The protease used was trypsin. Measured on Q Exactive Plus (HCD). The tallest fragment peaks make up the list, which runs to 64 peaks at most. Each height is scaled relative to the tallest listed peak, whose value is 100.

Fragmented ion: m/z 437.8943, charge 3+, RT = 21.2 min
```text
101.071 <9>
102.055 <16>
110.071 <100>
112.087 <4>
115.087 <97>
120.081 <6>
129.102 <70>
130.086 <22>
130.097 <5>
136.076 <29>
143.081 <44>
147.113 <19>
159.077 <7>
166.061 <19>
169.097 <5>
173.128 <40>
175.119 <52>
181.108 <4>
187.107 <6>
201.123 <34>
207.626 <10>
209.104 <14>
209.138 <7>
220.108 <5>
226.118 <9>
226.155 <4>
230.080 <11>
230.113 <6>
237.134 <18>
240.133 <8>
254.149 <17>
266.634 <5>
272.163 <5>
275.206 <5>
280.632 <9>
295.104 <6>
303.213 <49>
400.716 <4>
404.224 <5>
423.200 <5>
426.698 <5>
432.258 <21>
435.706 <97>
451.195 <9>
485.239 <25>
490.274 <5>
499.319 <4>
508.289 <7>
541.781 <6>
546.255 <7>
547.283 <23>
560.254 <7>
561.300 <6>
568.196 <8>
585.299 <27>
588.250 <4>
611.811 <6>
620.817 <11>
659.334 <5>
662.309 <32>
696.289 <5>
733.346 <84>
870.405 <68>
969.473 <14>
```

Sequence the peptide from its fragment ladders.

Precursor neutral mass is 1310.661 Da (m/z 437.8943, charge state 3+).

y series, C-terminal end first, starting from the mass of water plus a proton (19.018):
y1 175.119: +156.101 = R
y2 303.213: +128.094 = K
y3 432.258: +129.045 = E
y4 547.283: +115.025 = D
y5 662.309: +115.026 = D
y6 733.346: +71.037 = A
y7 870.405: +137.059 = H
y8 969.473: +99.068 = V
Step from the last y ion to MH+: 342.20 = a gap (could be R + W, in either order)

b ladder from the N-terminus, baseline proton = 1.007:
b2 143.081: +142.074 = a mass that would fit A + A
b3 230.113: +87.032 = S

Given the precursor mass, the b ion at 230.113 and the y ion at 969.473 break bonds that are 113.09 apart: L/I

What the steps support is <gap 142.074>SLVHADDEKR; they leave the rest open. L = Leu or Ile.

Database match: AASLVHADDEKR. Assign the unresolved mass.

Gap 142.074 -> AA (142.074)
Peptide mass: 1310.658 Da (calculated).

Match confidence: very strong, 99%
Matched peaks: 175.12 (y1), 303.21 (y2), 432.26 (y3), 547.28 (y4), 662.31 (y5), 733.35 (y6), 870.41 (y7), 435.71 (y7 2+), 969.47 (y8), 485.24 (y8 2+), 541.78 (y9 2+), 585.30 (y10 2+), 620.82 (y11 2+), 143.08 (b2), 230.11 (b3), 207.63 (y3-H2O 2+), 426.70 (y7-H2O 2+), 611.81 (y11-H2O 2+), 115.09 (a2), 159.08 (internal AS), 173.13 (internal SL-CO), 181.11 (internal HA-CO), 201.12 (internal SL), 209.10 (internal HA), 209.14 (internal VH-CO), 237.13 (internal VH), 254.15 (internal ASL-H2O), 272.16 (internal ASL), 423.20 (internal VHAD), 102.06 (imm(E)), 110.07 (imm(H)), 112.09 (imm(R-NH3))